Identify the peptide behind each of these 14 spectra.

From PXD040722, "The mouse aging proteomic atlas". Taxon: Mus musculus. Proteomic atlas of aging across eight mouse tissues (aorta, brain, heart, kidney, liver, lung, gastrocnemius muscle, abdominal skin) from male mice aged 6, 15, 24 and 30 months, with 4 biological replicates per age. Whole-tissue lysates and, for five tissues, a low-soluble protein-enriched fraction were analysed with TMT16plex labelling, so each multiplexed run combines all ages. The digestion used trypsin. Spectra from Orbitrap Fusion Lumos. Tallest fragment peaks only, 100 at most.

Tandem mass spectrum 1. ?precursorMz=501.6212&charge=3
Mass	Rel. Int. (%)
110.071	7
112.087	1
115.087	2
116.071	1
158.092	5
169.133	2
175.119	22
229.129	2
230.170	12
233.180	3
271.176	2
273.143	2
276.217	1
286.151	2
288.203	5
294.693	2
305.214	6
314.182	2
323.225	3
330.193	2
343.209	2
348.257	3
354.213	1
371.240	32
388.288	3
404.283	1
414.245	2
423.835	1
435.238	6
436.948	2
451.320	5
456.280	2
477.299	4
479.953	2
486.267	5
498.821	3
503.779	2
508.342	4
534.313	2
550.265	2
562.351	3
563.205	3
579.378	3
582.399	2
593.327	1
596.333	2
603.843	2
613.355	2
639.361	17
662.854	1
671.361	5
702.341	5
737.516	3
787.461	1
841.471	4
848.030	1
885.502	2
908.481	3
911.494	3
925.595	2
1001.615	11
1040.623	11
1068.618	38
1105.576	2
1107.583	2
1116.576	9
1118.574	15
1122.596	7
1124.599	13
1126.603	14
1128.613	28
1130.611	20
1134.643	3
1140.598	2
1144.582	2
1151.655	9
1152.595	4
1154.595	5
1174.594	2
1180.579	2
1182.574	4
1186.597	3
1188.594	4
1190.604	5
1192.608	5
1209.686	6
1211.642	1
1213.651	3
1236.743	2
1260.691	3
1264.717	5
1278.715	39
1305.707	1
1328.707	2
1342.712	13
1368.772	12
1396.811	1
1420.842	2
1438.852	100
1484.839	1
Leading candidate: [+304.2071]-K[+304.2071]SEDM[+15.9949]LR
Assignment confidence: probable, 90%
Chemical formula: C51[13C]14H113N13[15N]4O20S
Backbone bonds with an ion: 5 of 6
Protein's organism: Mus musculus
Interpreted peaks:
ion	m/z
b4	1068.62
y3-CH4SO	371.24
y1	175.12
a4	1040.62
b5-CH4SO	1151.66
y3	435.24
whole tag	305.21
y1-NH3	158.09
y4-CH4SO	486.27
y6-CH4SO	702.34
y2	288.20
b3++	477.30
b1	737.52
a3	925.60
y4	550.27
y2-NH3	271.18
immonium R-NH3	112.09

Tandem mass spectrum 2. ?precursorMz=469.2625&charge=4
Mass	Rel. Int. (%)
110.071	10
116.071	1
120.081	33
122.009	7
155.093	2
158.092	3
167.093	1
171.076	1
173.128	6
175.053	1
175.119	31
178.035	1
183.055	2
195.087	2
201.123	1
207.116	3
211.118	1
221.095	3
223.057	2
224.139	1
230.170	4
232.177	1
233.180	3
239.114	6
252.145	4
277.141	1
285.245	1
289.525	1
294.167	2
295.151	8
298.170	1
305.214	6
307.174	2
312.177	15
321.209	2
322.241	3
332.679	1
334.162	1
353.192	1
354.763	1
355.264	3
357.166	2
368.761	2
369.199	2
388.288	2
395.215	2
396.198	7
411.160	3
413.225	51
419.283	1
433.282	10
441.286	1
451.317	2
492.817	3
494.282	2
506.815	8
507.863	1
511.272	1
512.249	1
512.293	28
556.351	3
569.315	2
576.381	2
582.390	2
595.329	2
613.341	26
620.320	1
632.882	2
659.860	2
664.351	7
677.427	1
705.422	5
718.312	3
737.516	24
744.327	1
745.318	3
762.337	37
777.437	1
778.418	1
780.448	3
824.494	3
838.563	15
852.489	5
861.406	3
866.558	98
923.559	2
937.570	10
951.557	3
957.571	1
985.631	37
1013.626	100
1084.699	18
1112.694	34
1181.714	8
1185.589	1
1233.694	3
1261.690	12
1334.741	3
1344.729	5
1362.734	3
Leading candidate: [+304.2071]-K[+304.2071]EFVC[+45.9877]TVTHR
Assignment confidence: probable, 90%
Protein's organism: Mus musculus
Interpreted peaks:
ion	m/z
b3	1013.63
b2	866.56
y3	413.23
a3	985.63
y6	762.34
b4	1112.69
immonium F	120.08
y1	175.12
y4	512.29
y5	613.34
b1	737.52
a4	1084.70
a2	838.56
y2	312.18
b5	1261.69
immonium H	110.07
y2-NH3	295.15
y3-NH3	396.20
whole tag	305.21
internal TV-CO	173.13
internal TH	239.11
b6-H2O	1344.73
y1-NH3	158.09
y7	861.41
y6-NH3	745.32
a5	1233.69
y3++	207.12
a6	1334.74
b6	1362.73
y4-H2O	494.28
y5-H2O	595.33
y2-H2O	294.17
y3-H2O	395.22
y5++	307.17
internal TV	201.12
internal TH-CO	211.12
y6-H2O	744.33
y5-H2O++	298.17

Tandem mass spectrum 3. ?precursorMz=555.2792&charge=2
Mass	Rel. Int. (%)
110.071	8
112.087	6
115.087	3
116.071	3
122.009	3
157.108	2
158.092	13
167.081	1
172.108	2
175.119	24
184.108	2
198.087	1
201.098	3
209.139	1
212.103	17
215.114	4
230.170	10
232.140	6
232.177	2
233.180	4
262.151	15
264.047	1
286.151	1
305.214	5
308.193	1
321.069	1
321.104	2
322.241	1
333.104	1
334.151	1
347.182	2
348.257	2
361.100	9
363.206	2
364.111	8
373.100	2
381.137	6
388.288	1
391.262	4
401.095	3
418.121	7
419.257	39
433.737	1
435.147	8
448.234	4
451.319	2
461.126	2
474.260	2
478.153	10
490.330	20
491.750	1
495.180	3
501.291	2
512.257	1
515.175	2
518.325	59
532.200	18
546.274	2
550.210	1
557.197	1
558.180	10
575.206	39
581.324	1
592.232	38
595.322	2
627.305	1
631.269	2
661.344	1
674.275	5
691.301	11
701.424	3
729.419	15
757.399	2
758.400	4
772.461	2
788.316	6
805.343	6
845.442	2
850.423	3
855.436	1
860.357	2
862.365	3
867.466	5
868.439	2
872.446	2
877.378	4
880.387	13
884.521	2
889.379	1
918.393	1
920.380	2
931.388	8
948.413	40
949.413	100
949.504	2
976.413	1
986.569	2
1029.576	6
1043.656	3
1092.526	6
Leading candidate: [+304.2071]-NVPNC[+45.9877]GR
Assignment confidence: probable, 90%
Protein's organism: Mus musculus
Interpreted peaks:
ion	m/z
b2	518.33
b1	419.26
y5-NH3	575.21
y5	592.23
y1	175.12
a2	490.33
internal PN	212.10
b4	729.42
y1-NH3	158.09
y6	691.30
y4-NH3	478.15
internal PNC[+45.9877]	361.10
y3-NH3	364.11
internal PNC[+45.9877]G	418.12
y2	232.14
y3	381.14
immonium R-NH3	112.09
y6-NH3	674.28
whole tag	305.21
y2-NH3	215.11
a1	391.26
a4	701.42
y4	495.18
y1-H2O	157.11
internal PN-CO	184.11
parent-H2O++	546.27
internal NC[+45.9877]	264.05
internal NC[+45.9877]G	321.07

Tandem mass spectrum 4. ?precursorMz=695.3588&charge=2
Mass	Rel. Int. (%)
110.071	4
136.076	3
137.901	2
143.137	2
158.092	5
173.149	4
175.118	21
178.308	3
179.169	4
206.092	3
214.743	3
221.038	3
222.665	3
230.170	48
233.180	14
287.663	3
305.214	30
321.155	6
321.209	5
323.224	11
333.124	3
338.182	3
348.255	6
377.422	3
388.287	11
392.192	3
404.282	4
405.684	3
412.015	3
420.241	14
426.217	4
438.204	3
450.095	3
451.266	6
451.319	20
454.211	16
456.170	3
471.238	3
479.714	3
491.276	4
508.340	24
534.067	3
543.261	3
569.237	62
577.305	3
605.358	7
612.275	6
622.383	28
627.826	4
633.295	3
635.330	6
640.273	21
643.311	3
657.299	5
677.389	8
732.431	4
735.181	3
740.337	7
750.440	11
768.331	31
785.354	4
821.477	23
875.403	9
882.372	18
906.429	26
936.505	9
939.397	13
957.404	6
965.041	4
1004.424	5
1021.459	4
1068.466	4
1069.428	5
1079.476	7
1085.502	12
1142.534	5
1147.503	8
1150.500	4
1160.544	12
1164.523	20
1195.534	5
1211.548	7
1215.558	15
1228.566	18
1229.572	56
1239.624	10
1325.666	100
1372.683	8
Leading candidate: [+304.2071]-C[+45.9877]DAQNGK[+304.2071]
Assignment confidence: probable, 90%
Protein's organism: Mus musculus
Interpreted peaks:
ion	m/z
b2	569.24
b4	768.33
whole tag	305.21
y3	622.38
y2	508.34
y5	821.48
b3	640.27
y1	451.32
b5	882.37
b1	454.21
b6	939.40
y4	750.44
y6	936.51
y3-NH3	605.36
a4	740.34
a3	612.28
a1	426.22
y4-H2O	732.43

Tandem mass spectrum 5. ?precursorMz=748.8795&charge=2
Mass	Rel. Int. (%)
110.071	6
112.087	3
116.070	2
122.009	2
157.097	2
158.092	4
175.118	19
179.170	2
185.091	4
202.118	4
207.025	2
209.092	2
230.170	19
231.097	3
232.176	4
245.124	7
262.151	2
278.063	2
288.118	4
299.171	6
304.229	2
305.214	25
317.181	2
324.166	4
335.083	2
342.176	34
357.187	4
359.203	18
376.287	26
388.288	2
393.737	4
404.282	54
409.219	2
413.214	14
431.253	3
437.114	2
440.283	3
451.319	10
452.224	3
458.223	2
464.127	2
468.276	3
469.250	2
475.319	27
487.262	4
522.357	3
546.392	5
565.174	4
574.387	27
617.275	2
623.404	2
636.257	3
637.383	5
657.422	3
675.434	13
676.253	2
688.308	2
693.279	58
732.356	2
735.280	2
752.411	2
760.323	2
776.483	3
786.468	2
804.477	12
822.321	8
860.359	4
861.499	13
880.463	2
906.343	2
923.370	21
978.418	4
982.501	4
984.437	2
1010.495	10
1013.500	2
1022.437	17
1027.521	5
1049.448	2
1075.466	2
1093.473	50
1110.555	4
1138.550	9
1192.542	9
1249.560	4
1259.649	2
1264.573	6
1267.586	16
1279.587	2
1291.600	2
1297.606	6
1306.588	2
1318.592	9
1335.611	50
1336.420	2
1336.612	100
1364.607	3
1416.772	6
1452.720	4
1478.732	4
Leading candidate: [+304.2071]-VAVTEGC[+45.9877]QPSR
Assignment confidence: probable, 90%
Protein's organism: Mus musculus
Interpreted peaks:
ion	m/z
y6	693.28
b1	404.28
y10	1093.47
y3-NH3	342.18
b3	574.39
b2	475.32
a1	376.29
whole tag	305.21
y8	923.37
y1	175.12
y3	359.20
y9	1022.44
b4	675.43
b6	861.50
b5	804.48
b7	1010.50
b8	1138.55
y7	822.32
y2-NH3	245.12
a3	546.39
internal TEG	288.12
y1-NH3	158.09
a8	1110.56
y4	487.26
a7	982.50
internal PS	185.09
immonium R-NH3	112.09
b4-H2O	657.42
internal TE	231.10
y5	636.26
a5	776.48
y8-NH3	906.34
b5-H2O	786.47
internal GC[+45.9877]Q	335.08
y6-NH3	676.25
y10-H2O	1075.47
internal C[+45.9877]Q	278.06
y2	262.15
y4-H2O	469.25
internal TEGC[+45.9877]	437.11
internal EGC[+45.9877]Q	464.13
internal PS-CO	157.10
internal GC[+45.9877]	207.03

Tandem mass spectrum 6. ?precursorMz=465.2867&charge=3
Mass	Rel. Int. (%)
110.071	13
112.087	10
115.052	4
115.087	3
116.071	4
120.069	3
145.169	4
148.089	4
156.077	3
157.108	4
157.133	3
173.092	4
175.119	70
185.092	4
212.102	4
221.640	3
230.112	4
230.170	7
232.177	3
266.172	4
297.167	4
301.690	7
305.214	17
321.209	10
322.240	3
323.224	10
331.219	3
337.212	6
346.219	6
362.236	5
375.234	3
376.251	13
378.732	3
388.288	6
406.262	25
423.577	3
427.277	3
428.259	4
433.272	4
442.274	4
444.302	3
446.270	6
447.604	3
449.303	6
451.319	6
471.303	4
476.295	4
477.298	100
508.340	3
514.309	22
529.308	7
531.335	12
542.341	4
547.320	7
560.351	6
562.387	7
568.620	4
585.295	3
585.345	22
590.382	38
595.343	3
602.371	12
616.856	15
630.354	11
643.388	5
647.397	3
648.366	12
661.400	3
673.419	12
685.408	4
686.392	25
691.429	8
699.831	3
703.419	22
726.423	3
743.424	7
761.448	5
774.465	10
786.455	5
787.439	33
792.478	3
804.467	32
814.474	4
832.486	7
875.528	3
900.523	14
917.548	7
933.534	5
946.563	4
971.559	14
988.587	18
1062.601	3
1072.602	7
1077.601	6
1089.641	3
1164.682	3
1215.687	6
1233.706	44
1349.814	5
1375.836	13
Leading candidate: [+304.2071]-TAITTASIRR
Assignment confidence: confident, 99%
Chemical formula: C53[13C]7H109N17[15N]2O18
Backbone bonds with an ion: 9 of 9
Protein's organism: Mus musculus
Interpreted peaks:
ion	m/z
b2	477.30
y1	175.12
b3	590.38
y7-NH3	787.44
y7	804.47
y6-NH3	686.39
b1	406.26
y5-NH3	585.35
y4-NH3	514.31
y6	703.42
y9	988.59
whole tag	305.21
y8-NH3	900.52
y9-NH3	971.56
y4	531.34
y5	602.37
b4-H2O	673.42
b5-H2O	774.47
immonium R-NH3	112.09
b4	691.43
a3	562.39
y5++	301.69
y8	917.55
a2	449.30
y7-H2O	786.46
internal TA	173.09
y4++	266.17
y6-H2O	685.41
internal ASIR	428.26
y1-H2O	157.11
y3	444.30
b5	792.48
y3-NH3	427.28
y2	331.22

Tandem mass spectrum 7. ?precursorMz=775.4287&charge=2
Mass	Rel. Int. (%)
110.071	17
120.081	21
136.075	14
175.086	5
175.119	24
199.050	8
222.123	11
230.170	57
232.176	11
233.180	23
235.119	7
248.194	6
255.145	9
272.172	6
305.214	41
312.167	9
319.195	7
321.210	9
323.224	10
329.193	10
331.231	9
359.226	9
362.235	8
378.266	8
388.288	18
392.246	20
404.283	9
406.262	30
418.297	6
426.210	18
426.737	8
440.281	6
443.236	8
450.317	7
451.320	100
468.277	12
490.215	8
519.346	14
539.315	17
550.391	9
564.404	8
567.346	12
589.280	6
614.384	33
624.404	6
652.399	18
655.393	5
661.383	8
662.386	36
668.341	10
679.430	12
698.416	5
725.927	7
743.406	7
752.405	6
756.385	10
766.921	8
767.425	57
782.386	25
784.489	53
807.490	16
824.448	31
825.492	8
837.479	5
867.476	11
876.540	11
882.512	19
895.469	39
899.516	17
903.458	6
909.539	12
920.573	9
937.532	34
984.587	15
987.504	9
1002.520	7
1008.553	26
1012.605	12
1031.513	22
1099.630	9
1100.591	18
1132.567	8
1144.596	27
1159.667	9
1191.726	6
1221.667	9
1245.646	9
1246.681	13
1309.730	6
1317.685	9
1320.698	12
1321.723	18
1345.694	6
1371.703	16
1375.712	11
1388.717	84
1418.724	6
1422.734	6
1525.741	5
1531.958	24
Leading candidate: [+304.2071]-TLC[+45.9877]GGIIVNGPR
Assignment confidence: probable, 90%
Protein's organism: Mus musculus
Interpreted peaks:
ion	m/z
whole tag	305.21
b6	895.47
b1	406.26
y11	1144.60
b7	1008.55
b5	782.39
y1	175.12
y10	1031.51
y9	882.51
y4-NH3	426.21
b2	519.35
a6	867.48
b3	668.34
y3	329.19
b9	1221.67
y2-NH3	255.15
y3-NH3	312.17
y4	443.24
a1	378.27
y8	825.49
parent-NH3++	766.92
y2	272.17
y6	655.39

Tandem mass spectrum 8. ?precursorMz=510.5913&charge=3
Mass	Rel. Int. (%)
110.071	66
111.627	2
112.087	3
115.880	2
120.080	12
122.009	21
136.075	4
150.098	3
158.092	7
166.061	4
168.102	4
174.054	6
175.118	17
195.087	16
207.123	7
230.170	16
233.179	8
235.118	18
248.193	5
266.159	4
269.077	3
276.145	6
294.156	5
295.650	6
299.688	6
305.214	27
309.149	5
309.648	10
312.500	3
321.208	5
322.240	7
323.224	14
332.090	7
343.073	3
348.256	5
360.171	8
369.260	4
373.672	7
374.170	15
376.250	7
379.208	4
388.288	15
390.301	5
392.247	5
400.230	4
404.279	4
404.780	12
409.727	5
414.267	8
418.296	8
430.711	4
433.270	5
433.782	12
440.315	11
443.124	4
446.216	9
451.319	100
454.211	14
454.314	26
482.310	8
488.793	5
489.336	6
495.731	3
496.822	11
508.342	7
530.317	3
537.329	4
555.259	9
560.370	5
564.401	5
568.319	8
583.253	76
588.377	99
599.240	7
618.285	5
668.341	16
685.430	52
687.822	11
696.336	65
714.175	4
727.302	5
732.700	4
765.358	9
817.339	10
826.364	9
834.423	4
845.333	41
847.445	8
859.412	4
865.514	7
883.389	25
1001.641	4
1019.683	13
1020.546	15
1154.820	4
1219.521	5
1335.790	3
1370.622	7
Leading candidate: [+304.2071]-C[+45.9877]ELC[+45.9877]PHK[+304.2071]
Assignment confidence: probable, 90%
Interpreted peaks:
ion	m/z
y1	451.32
y2	588.38
b2	583.25
immonium H	110.07
b3	696.34
y3	685.43
b4	845.33
whole tag	305.21
internal PH	235.12
a3	668.34
b1	454.21
a4	817.34
a2	555.26
internal PH-CO	207.12
y4	834.42

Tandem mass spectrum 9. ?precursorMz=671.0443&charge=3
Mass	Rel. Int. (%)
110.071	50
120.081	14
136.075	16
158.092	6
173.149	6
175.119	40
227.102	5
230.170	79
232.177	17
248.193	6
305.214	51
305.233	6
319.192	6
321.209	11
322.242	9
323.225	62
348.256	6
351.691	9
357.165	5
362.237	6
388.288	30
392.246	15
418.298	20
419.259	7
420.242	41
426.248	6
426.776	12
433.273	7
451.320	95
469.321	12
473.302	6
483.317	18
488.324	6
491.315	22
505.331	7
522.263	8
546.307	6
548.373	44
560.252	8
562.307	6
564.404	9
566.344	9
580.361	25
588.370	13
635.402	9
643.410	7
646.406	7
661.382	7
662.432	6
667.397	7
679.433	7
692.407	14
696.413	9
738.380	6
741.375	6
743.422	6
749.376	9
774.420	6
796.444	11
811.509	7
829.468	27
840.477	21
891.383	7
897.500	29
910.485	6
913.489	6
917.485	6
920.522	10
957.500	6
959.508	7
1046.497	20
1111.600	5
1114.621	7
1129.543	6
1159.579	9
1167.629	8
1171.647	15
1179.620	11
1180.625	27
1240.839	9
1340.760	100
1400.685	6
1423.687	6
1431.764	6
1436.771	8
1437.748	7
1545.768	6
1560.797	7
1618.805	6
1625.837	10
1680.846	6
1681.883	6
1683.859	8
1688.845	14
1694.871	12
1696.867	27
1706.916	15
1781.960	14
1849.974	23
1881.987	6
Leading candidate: [+304.2071]-DK[+304.2071]LC[+45.9877]GPYEK[+304.2071]
Assignment confidence: probable, 90%
Protein's organism: Mus musculus
Interpreted peaks:
ion	m/z
y1	451.32
whole tag	305.21
b1	420.24
y5	897.50
y2	580.36
y4	840.48
y6	1046.50
b3++	483.32
immonium Y	136.08
a1	392.25
b5	1171.65
b2++	426.78
y8++	796.44
y7	1159.58
b8	1560.80
b4	1114.62
b7	1431.76
y3	743.42

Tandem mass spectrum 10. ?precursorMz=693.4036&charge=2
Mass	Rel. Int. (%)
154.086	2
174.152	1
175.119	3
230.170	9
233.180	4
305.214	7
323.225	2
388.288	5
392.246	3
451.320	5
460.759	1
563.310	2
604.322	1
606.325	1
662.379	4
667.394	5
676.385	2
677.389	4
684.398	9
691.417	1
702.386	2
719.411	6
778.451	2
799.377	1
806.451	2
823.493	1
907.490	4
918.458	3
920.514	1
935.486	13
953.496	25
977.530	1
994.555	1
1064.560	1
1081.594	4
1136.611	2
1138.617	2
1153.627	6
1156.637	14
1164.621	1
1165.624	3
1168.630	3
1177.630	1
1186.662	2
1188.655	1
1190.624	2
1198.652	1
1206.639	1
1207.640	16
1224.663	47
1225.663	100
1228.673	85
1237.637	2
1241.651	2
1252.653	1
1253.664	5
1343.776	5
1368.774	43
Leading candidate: [+304.2071]-SGNRSEK[+304.2071]
Assignment confidence: probable, 90%
Chemical formula: C45[13C]14H102N14[15N]4O19
Backbone bonds with an ion: 5 of 6
Interpreted peaks:
ion	m/z
b6	935.49
parent-H2O++	684.40
whole tag	305.21
b4	719.41
y1	451.32
y3	667.39
a6	907.49
b6-NH3	918.46
b1	392.25
a5	778.45
b3	563.31
b4-NH3	702.39
b5	806.45
y6	994.56
y6-NH3	977.53
a4	691.42
y4	823.49
y5-NH3	920.51
y5-NH3++	460.76

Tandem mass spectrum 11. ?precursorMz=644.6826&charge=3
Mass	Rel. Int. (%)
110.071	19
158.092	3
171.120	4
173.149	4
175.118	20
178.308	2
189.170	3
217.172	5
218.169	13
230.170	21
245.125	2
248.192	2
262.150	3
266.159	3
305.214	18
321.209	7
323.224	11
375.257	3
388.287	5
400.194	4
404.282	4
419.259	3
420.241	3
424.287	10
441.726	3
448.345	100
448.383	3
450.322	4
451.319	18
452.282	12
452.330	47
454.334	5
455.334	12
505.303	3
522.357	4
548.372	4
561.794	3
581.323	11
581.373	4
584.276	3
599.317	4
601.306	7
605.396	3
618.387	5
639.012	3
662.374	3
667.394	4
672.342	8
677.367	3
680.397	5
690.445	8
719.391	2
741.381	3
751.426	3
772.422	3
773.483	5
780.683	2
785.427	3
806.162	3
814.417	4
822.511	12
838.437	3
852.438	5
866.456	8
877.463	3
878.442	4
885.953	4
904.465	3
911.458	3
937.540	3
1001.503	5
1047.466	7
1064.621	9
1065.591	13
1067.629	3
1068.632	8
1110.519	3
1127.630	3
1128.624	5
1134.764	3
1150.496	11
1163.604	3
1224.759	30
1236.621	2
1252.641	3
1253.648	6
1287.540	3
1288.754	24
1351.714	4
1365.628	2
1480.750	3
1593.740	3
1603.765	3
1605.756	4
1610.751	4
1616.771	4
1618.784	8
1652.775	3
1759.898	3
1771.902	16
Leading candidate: [+304.2071]-FEVADEDK[+304.2071]QSR
Assignment confidence: confident, 99%
Chemical formula: C71[13C]14H136N18[15N]4O28
Backbone bonds with an ion: 9 of 10
Protein's organism: Mus musculus
Interpreted peaks:
ion	m/z
y1	175.12
whole tag	305.21
b1	452.28
y4	822.51
b2	581.32
a1	424.29
b5	866.46
b3	680.40
y9	1351.71
y5	937.54
b7	1110.52
y8	1252.64
parent-NH3+++	639.01
y1-NH3	158.09
b4	751.43
b3-H2O	662.37
y10	1480.75
y7-H2O	1163.60
y2	262.15
y2-NH3	245.13

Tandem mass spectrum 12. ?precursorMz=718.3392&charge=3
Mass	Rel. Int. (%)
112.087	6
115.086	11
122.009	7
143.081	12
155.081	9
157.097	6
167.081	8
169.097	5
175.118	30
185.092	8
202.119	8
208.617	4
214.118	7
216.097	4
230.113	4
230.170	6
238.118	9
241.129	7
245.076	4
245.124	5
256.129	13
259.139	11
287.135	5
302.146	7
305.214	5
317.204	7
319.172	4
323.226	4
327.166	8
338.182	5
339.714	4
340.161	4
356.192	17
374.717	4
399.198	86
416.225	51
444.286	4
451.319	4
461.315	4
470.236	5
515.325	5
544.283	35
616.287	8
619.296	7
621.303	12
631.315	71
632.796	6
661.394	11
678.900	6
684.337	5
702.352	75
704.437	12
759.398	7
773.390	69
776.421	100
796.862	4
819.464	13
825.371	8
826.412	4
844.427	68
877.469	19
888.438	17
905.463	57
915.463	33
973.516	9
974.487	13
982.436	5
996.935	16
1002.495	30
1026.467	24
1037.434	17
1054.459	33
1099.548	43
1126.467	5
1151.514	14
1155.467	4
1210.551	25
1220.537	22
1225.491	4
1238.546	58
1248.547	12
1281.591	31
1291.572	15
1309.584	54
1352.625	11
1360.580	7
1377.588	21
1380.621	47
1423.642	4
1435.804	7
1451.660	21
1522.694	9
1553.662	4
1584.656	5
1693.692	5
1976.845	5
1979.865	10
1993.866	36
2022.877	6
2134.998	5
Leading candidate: [+304.2071]-RAEDEC[+45.9877]PSAAAASGAPGSR
Assignment confidence: probable, 90%
Protein's organism: Mus musculus
Interpreted peaks:
ion	m/z
b4	776.42
y4-NH3	399.20
y8	702.35
y7	631.32
y9	773.39
y10	844.43
b8	1238.55
b5	905.46
b9	1309.58
y4	416.23
b10	1380.62
y13	1099.55
y6	544.28
b6	1054.46
y11	915.46
a9	1281.59
y12	1002.50
y1	175.12
a8	1210.55
a6	1026.47
b8-H2O	1220.54
y15	1377.59
b11	1451.66
a5	877.47
b6-NH3	1037.43
b5-NH3	888.44
b9-H2O	1291.57
b7	1151.51
internal PSA	256.13
internal AA	143.08
y14	1248.55
b3	661.39
a10	1352.63
internal AA-CO	115.09
internal PG	155.08
internal PSA-H2O	238.12
b12	1522.69
internal PS-H2O	167.08
internal PS	185.09
internal PSAA	327.17
b14-NH3++	825.37
b4-NH3	759.40
internal AAA	214.12
y3-NH3	302.15
internal PS-CO	157.10
immonium R-NH3	112.09
internal AP	169.10
y8-H2O	684.34
y2-NH3	245.12
b2-NH3	515.33
y5-NH3	470.24
internal AASG	287.14
whole tag	305.21
y4++	208.62
y3	319.17
b1	461.32
internal SAA	230.11
y10-H2O	826.41
internal ASG	216.10
internal ED	245.08

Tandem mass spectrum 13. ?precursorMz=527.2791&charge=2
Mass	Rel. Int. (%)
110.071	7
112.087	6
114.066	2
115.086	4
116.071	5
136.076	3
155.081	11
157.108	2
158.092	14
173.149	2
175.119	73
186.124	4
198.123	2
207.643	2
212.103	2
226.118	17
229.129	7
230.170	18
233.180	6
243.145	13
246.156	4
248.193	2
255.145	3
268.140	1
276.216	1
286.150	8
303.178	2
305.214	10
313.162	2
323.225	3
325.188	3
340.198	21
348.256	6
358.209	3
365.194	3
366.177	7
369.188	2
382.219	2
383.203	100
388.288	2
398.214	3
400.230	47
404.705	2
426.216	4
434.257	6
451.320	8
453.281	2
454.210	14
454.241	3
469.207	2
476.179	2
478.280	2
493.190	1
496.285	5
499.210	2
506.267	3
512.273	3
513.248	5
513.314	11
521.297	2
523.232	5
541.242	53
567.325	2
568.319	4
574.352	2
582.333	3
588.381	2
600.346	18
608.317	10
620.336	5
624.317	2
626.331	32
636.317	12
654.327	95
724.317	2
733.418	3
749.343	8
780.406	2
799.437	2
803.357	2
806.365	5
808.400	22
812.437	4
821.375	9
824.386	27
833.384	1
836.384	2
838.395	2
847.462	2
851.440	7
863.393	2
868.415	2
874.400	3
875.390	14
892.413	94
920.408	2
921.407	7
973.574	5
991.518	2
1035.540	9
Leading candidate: [+304.2071]-C[+45.9877]SLPGAR
Assignment confidence: probable, 90%
Protein's organism: Mus musculus
Interpreted peaks:
ion	m/z
y4-NH3	383.20
b3	654.33
y1	175.12
b2	541.24
y4	400.23
a3	626.33
b5	808.40
y6	600.35
internal PGA	226.12
b1	454.21
y1-NH3	158.09
b3-H2O	636.32
internal PG	155.08
y5	513.31
whole tag	305.21
y3-NH3	286.15
y2-NH3	229.13
immonium R-NH3	112.09
a2	513.25
b2-H2O	523.23
y5-NH3	496.29
y2	246.16
a1	426.22
y6-H2O	582.33
y3	303.18
y4-H2O	382.22
y1-H2O	157.11
a5	780.41

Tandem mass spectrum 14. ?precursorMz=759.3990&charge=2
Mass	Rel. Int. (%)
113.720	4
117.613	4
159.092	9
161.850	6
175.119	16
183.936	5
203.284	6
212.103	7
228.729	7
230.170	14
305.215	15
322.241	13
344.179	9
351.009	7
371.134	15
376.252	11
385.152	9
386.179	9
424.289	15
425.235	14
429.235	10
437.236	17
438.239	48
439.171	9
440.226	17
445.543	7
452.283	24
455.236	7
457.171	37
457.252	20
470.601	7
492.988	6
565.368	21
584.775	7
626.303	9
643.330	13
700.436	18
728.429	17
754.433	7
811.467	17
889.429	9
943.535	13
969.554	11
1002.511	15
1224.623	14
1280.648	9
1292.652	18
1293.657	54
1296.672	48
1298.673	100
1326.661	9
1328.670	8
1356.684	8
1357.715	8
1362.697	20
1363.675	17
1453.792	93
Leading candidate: [+304.2071]-FLYM[+15.9949]WPNAR
Assignment confidence: confident, 99%
Chemical formula: C66[13C]7H105N15[15N]2O16S
Backbone bonds with an ion: 6 of 8
Protein's organism: Mus musculus
Interpreted peaks:
ion	m/z
b1	452.28
b2	565.37
y4	457.25
a3	700.44
y4-NH3	440.23
b3	728.43
b4-CH4SO	811.47
y1	175.12
y8-CH4SO	1002.51
whole tag	305.22
a1	424.29
y5	643.33
y5-NH3	626.30
y7-CH4SO	889.43
immonium W	159.09
b8-NH3	1326.66